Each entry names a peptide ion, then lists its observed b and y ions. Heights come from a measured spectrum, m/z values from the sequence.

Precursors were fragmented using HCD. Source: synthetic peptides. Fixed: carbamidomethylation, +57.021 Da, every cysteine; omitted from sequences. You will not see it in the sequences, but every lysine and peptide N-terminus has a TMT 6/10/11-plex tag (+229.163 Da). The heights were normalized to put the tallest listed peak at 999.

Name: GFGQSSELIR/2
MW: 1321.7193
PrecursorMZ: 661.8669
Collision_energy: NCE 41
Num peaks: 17
175.119 999 y1+
287.192 290 b1+
288.203 130 y2+
401.287 330 y3+
434.260 200 b2+
491.282 210 b3+
530.330 50 y4+
617.362 80 y5+
619.340 350 b4+
704.394 110 y6+
706.372 240 b5+
793.404 310 b6+
832.452 40 y7+
889.474 170 y8+
922.447 889 b7+
1035.531 240 b8+
1036.542 150 y9+

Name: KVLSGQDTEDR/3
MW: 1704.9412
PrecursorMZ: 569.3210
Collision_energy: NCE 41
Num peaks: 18
175.119 949 y1+
290.146 380 y2+
294.218 400 b1++
343.752 340 b2++
400.294 270 b3++
443.810 200 b4++
472.321 120 b5++
520.236 500 y4+
536.350 180 b6++
587.428 50 b1+
593.863 999 b7++
644.387 150 b8++
708.909 80 b9++
766.422 200 b10++
820.343 180 y7+
907.375 250 y8+
1020.459 140 y9+
1119.528 150 y10+

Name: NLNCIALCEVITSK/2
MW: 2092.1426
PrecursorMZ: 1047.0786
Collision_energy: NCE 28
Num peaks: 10
344.213 333 b1+
376.276 333 y1+
457.297 333 b2+
463.308 666 y2+
564.355 999 y3+
677.440 333 y4+
844.455 666 b5+
915.492 333 b6+
1028.576 333 b7+
1065.581 333 y7+

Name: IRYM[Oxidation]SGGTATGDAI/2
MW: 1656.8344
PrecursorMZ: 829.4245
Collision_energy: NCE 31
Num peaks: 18
132.102 20 y1+
203.139 60 y2+
318.166 10 y3+
343.254 20 b1+
476.235 30 y5+
499.355 20 b2+
547.272 20 y6+
556.292 20 b8++
591.811 80 b9++
642.334 110 b10++
670.845 60 b11++
728.359 999 b12++
763.877 370 b13++
809.454 10 b4+
1010.529 10 b7+
1111.577 20 b8+
1182.614 40 b9+
1283.661 10 b10+

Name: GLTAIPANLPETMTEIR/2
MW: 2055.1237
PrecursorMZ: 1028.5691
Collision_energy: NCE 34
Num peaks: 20
175.119 110 y1+
287.192 70 b1+
288.203 130 y2+
400.276 140 b2+
501.323 220 b3+
572.361 769 b4+
649.334 20 y5+
685.445 909 b5+
750.381 70 y6+
853.534 30 b7+
967.577 70 b8+
976.477 150 y8+
1080.661 110 b9+
1089.561 40 y9+
1203.604 30 y10+
1274.641 30 y11+
1371.694 999 y12+
1484.778 80 y13+
1555.815 70 y14+
1656.863 40 y15+

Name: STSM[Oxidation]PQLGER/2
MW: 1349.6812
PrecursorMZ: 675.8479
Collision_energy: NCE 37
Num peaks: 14
175.119 999 y1+
304.162 60 y2+
317.202 270 b1+
361.183 80 y3+
418.250 180 b2+
474.267 100 y4+
505.282 340 b3+
652.317 380 b4+
699.378 410 y6+
877.429 100 b6+
933.446 40 y8+
990.513 40 b7+
1034.494 30 y9+
1047.534 30 b8+

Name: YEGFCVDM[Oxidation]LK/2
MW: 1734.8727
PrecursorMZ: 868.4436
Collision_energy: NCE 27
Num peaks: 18
376.276 799 y1+
393.234 719 b1+
489.360 230 y2+
522.276 879 b2+
579.298 240 b3+
636.395 809 y3+
726.366 350 b4+
751.422 210 y4+
850.491 90 y5+
886.397 200 b5+
985.465 170 b6+
1010.521 120 y6+
1100.492 999 b7+
1157.590 60 y7+
1214.611 220 y8+
1247.527 70 b8+
1343.654 110 y9+
1360.611 70 b9+

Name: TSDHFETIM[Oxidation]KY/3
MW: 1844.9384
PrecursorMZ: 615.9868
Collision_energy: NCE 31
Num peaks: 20
182.081 42 y1+
335.672 957 b4++
343.691 21 y3++
400.233 42 y4++
409.206 383 b5++
473.727 893 b6++
524.251 574 b7++
533.277 935 b3+
539.339 468 y2+
580.793 64 b8++
654.311 64 b9++
670.336 999 b4+
686.374 595 y3+
799.459 255 y4+
817.404 106 b5+
900.506 319 y5+
946.447 106 b6+
1029.549 276 y6+
1047.495 42 b7+
1176.617 42 y7+

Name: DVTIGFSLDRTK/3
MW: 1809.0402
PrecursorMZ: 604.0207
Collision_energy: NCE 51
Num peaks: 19
317.216 90 y3++
345.197 999 b1+
376.276 300 y1+
431.271 10 y5++
444.266 470 b2+
477.323 250 y2+
545.313 749 b3+
633.424 70 y3+
658.397 150 b4+
715.419 400 b5+
748.451 10 y4+
862.487 70 b6+
948.568 20 y6+
949.519 30 b7+
1062.603 10 b8+
1095.636 20 y7+
1152.657 50 y8+
1177.630 10 b9+
1265.741 30 y9+